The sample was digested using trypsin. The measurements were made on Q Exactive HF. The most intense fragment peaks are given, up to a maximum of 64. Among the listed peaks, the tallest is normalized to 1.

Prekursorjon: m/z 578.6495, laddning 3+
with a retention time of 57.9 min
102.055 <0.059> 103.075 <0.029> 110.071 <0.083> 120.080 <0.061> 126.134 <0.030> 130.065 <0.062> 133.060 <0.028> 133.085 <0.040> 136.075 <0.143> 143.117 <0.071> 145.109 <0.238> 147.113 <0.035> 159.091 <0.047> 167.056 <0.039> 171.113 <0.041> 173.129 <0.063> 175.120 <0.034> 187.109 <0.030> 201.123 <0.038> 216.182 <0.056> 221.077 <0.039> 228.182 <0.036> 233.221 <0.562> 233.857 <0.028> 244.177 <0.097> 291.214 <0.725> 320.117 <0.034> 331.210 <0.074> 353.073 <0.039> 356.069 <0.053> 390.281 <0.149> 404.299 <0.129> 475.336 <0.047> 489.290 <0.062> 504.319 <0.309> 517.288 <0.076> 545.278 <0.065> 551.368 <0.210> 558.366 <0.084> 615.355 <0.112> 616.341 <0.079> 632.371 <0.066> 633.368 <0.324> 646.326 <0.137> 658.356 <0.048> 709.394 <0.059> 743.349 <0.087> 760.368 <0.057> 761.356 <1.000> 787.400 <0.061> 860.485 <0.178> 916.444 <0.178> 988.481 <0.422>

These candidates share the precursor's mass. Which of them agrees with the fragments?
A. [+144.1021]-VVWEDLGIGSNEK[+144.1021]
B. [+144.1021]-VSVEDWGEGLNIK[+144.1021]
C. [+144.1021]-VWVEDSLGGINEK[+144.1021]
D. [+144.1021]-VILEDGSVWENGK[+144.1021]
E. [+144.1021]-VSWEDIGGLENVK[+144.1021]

[+144.1021]-VSWEDIGGLENVK[+144.1021], choice E. In terms of matched b and y ions, the counts are 3 for A, 4 for B, 3 for C, 2 for D and 11 for E.

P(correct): 0.99
Peak annotations:
b5	761.36
y1	291.21
b8	988.48
y4	633.37
y3	504.32
tag ion	145.11
y7	860.49
y2	390.28
b4	646.33
y4-18	615.36
b1	244.18
b5-18	743.35
y4-17	616.34
b3	517.29
b2	331.21
int(IG-28)	143.12
a3	489.29
imm E	102.06
a1	216.18
imm W	159.09
int(IG)	171.11